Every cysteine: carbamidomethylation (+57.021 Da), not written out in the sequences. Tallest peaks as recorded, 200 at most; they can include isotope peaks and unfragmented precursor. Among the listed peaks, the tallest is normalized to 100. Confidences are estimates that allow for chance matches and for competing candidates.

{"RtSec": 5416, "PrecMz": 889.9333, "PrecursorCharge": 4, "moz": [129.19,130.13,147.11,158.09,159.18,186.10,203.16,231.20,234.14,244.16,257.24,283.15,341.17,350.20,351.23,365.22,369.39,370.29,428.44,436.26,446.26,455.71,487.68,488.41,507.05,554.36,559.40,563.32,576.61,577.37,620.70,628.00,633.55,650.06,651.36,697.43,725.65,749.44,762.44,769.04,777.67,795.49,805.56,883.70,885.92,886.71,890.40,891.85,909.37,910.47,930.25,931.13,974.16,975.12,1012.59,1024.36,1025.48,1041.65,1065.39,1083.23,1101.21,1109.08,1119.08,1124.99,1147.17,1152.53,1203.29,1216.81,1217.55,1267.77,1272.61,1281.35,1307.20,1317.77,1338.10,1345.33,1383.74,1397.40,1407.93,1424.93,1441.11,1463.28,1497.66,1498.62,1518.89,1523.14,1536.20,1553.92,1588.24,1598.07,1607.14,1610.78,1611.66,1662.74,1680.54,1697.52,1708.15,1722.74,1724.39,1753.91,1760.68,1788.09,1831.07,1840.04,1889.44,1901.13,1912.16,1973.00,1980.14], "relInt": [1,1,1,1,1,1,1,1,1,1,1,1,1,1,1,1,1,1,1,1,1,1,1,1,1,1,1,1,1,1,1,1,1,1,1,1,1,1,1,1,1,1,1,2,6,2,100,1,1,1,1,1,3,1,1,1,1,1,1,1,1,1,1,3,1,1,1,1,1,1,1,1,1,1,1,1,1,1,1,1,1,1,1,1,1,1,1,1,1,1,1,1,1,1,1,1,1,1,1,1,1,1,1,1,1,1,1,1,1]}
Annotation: y1 147.11, a2 158.09, b2 186.10, y2 234.14, b3 257.24, y5++ 283.15, y3 365.22, y4 436.26, b10++ 563.32, b11++ 628.00, y12++ 697.43, y19+++ 725.65, b13++ 749.44, b23+++ 883.70, y8 909.37, y8 isotope 910.47, y16++ 930.25, y17++ 974.16, b9 1012.59, y9 1024.36, y28+++ 1101.21, y29+++ 1124.99, y10 1152.53, b21++ 1203.29, y21++ 1216.81, y23++ 1338.10, b12 1383.74, b13 1497.66, b13 isotope 1498.62, b14 1610.78, b14 isotope 1611.66
Putative peptide: NAALERVEELEENISHLSEKLQDTENEAMSK 99%
Monoisotopic mass: 3555.6999 Da
Share of listed intensity explained: 14%
Backbone bonds with an ion: 19 of 30
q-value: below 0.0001
Order not fixed by the main ion series: N1-A2, L4-E8, H16-E19, K20-L21, T24-N26

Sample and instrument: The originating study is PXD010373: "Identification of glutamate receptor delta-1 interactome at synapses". organism=Mus musculus. Recorded for this sample: strain: Swiss; material: brain synaptic membrane fraction; time: postnatal day 15; extract: immunoprecipitation, on-bead tryptic digest. Digestion enzyme: trypsin. Measured on Orbitrap Fusion Lumos (HCD). MS2 resolution: low (0.5 m/z tolerance).